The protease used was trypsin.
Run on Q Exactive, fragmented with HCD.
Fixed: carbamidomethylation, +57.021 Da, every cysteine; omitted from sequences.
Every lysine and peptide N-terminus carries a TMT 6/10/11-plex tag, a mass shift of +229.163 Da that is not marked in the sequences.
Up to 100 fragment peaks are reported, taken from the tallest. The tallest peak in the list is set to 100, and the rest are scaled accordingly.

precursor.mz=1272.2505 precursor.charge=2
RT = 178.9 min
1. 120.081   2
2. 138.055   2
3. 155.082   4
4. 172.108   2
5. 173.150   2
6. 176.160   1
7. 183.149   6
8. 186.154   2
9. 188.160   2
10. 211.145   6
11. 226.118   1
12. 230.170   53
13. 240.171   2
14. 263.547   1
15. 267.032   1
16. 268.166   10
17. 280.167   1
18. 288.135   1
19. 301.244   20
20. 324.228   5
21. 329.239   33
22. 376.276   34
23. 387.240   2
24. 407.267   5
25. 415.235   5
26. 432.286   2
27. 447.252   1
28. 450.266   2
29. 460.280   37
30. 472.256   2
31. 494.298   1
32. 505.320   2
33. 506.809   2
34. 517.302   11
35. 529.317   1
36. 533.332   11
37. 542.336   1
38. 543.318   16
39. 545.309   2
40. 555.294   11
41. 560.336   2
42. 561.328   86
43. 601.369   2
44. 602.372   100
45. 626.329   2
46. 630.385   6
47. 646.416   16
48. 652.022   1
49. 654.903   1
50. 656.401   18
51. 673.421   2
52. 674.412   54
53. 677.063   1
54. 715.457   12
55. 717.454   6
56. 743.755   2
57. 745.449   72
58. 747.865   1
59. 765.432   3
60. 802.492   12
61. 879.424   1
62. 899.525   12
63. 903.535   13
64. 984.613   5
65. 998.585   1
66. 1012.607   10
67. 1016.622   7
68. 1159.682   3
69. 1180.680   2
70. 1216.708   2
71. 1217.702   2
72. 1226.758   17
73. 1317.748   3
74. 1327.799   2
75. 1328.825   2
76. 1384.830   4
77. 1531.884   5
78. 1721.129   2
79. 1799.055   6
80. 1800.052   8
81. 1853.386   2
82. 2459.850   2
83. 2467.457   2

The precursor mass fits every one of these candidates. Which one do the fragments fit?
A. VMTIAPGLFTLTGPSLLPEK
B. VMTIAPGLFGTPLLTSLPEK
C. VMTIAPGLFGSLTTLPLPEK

Pick B, VMTIAPGLFGTPLLTSLPEK. The matched b and y ions number 15 for A, 22 for B and 17 for C.

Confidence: 99%
Ions assigned: 120.081: Imm-F; 155.082: int. PG; 183.149: int. PL-28; 211.145: int. PL; 226.118: int. APG; 230.170: whole tag; 268.166: int. PGL; 301.244: a1; 324.228: int. PLL; 329.239: b1; 376.276: y1; 415.235: int. PGLF; 432.286: a2; 460.280: b2; 472.256: int. PGLFG; 505.320: y2; 533.332: a3; 543.318: b3-18; 561.328: b3; 602.372: y3; 646.416: a4; 656.401: b4-18; 674.412: b4; 715.457: y4; 717.454: a5; 745.449: b5; 802.492: y5; 899.525: b7; 903.535: y6; 984.613: a8; 1012.607: b8; 1016.622: y7; 1159.682: b9; 1216.708: b10; 1217.702: b10 13C; 1226.758: y9; 1317.748: b11; 1327.799: y10; 1384.830: y11; 1531.884: y12; 1799.055: y15; 1800.052: y15 13C